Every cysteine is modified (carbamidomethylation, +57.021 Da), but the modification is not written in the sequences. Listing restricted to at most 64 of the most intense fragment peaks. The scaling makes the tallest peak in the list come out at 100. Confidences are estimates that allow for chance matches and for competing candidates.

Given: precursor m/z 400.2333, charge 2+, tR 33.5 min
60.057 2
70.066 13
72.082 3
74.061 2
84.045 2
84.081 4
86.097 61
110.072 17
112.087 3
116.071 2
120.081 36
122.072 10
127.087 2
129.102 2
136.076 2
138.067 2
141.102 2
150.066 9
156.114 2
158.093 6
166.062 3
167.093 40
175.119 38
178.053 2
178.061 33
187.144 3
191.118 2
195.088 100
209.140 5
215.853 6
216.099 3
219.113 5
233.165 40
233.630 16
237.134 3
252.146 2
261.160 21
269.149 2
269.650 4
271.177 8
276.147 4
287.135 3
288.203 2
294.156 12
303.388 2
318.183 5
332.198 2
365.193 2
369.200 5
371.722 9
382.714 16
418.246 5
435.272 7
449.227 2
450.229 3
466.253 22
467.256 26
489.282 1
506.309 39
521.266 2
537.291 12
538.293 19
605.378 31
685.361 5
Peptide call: GHVAFLR
Certainty: 99%
Formula: C37H58N12O8
Mass error: +2.5 ppm
Bonds covered: 6 of 6
Precursor neutral mass: 798.452 Da
Stretches of unproven order: none
Annotation: imm(V) (72.082) | imm(L/I) (86.097) | imm(H) (110.072) | imm(R-NH3) (112.087) | imm(F) (120.081) | y1-NH3+ (158.093) | a2+ (167.093) | y1+ (175.119) | int AF-CO (191.118) | b2+ (195.088) | int HV-CO (209.140) | int AF (219.113) | int FL-CO (233.165) | int HV (237.134) | int FL (261.160) | y2-NH3+ (271.177) | b3-H2O+ (276.147) | y2+ (288.203) | b3+ (294.156) | int VAF (318.183) | int AFL (332.198) | b4+ (365.193) | y6++ (371.722) | y3-NH3+ (418.246) | y3+ (435.272) | y4-NH3+ (489.282) | y4+ (506.309) | y5+ (605.378)

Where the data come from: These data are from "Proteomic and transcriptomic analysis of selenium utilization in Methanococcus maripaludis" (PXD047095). The sample is from Methanococcus maripaludis. Recorded for this sample: strain: JJ (DSM 2067); genome: CP026606; material: cells; medium: McSe medium. Cleaved with trypsin. MS2 spectra: HCD, acquired on Q Exactive.